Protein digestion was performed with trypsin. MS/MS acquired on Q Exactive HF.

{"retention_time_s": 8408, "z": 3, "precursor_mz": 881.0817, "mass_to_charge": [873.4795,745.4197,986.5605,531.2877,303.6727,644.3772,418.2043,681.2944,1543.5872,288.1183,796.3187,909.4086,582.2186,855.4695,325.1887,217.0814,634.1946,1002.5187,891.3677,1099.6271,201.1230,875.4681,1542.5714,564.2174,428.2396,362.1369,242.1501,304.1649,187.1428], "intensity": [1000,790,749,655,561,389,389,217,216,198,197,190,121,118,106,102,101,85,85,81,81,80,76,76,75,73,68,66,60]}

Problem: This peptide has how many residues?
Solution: Residue count: 23.

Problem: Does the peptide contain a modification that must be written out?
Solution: Yes. On the peptide: oxidation on M5.

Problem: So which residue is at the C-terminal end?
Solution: Arginine, i.e. R.

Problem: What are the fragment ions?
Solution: y7 873.4795 | y6 745.4197 | y8 986.5605 | y4 531.2877 | y5 644.3772 | y3 418.2043 | b6 681.2944 | b3 288.1183 | b7 796.3187 | b8 909.4086 | b5 582.2186 | y7-H2O 855.4695 | b2 217.0814 | b14 1542.5714 | b5-H2O 564.2174 | y7-H2O(2+) 428.2396 | int M(ox)VD 362.1369 | int IQ 242.1501 | y2 304.1649

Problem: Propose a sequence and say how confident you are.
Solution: TDAFM(ox)VDINDDSSDIIQTILNER
Assignment confidence: 0.99